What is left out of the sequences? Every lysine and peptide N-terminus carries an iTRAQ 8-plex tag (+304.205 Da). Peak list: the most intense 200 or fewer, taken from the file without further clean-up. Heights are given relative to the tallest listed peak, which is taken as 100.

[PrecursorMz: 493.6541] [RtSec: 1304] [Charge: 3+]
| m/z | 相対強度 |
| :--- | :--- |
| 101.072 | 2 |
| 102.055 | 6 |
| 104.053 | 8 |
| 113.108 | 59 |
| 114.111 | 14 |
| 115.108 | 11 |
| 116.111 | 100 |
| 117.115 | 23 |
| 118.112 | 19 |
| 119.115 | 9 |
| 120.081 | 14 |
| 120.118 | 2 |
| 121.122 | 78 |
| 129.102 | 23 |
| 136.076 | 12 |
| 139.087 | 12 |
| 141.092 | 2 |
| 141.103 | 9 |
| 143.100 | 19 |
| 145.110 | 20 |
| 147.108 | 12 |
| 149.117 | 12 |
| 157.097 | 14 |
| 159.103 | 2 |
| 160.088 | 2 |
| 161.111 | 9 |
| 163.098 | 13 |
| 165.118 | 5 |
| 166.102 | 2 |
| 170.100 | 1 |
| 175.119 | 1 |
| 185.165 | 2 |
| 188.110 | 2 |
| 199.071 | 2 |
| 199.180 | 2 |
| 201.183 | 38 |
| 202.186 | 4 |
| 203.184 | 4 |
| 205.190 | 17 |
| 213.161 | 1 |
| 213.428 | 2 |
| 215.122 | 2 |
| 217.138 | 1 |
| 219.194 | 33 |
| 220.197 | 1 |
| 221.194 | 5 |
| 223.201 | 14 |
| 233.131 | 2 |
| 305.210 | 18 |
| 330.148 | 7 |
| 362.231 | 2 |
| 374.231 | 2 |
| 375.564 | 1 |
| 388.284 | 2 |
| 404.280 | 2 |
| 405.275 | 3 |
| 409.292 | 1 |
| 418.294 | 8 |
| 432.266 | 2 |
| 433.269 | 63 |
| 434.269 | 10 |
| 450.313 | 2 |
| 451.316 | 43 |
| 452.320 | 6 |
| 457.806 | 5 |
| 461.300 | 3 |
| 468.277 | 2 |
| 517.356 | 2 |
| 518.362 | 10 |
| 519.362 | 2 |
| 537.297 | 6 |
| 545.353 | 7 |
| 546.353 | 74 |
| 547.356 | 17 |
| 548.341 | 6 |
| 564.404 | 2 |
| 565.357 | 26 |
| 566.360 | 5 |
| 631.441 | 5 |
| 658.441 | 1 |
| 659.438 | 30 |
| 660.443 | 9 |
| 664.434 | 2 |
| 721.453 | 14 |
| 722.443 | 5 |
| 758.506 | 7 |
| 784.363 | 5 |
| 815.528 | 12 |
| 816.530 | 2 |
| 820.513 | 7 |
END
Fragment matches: tag reporter (116.111), tag reporter (121.122), b2 (546.353), b1 (433.269), tag reporter (113.108), y1 (451.316), b3 (659.438), y2 (565.357), internal VG-CO (129.102), tag reporter (117.115), tag reporter (118.112), intact tag (305.210), b2 M+1 (547.356), tag reporter (114.111), y4 (721.453), internal VG (157.097), b5 (815.528), tag reporter (115.108), b1 M+1 (434.269), a2 (518.362), tag reporter (119.115), b3 M+1 (660.443), y5 (820.513), b4 (758.506), y2-NH3 (548.341), y1 M+1 (452.320), a3 (631.441), y2 M+1 (566.360), a1 (405.275), b5 M+1 (816.530), a2 M+1 (519.362), y3 (664.434), internal IV-CO (185.165), tag reporter (120.118), Q immonium (101.072), internal IV (213.161)
Candidates, best first: {"QLIVGVNK": "99%"}
Modifications: only the fixed ones; Chemical formula: C53[13C]14H119N17[15N]2O17; Precursor mass error: -2.5 ppm; Intensity explained: 67%; Stretches of unproven order: none

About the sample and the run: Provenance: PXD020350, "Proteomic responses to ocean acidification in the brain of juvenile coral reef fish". Sample species: Acanthochromis polyacanthus. Conditions of this sample: material: whole brain; time: juvenile, 5 weeks old; extract: protein, tryptic peptides, SCX fractionated; mixed channels: control and elevated CO2 (short-term, long-term, inter-generational) for sensitive and tolerant parental phenotypes. Proteolysis: trypsin. MS used: Q Exactive HF.